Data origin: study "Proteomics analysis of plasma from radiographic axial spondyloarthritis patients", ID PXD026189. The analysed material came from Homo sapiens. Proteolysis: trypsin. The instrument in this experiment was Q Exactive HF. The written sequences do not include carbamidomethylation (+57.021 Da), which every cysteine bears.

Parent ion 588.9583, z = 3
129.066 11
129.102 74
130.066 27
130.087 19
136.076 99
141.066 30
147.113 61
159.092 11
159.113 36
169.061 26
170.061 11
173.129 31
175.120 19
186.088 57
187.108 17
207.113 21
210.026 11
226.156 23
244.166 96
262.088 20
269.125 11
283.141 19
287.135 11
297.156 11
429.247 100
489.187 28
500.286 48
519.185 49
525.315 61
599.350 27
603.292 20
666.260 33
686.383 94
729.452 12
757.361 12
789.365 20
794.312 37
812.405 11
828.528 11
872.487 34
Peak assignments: y1 +K 147.113 | y4 +PNA 429.247 | y5 +A 500.286 | y6 +V 599.350 | y7 +S 686.383 | y9 +SV 872.487 | b2 +NM(ox) 262.088 | b4 +EQ 519.185 | b5 +F 666.260 | b6 +Q 794.312 | y1-H2O 129.102 | y1-NH3 130.087 | internal APN 283.141
Ranked matches:
* NM(ox)EQFQVSVSVAPNAK	0.99
Mods: oxidation on M2
Chemical formula: C75H121N21O26S
Theoretical neutral mass: 1763.8512 Da
Share of listed intensity explained: 46%
Bond coverage: 10 of 15
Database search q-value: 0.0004
Species: Homo sapiens
Order not fixed by the main ion series: N1-M2, E3-Q4, S8-V9, P13-A15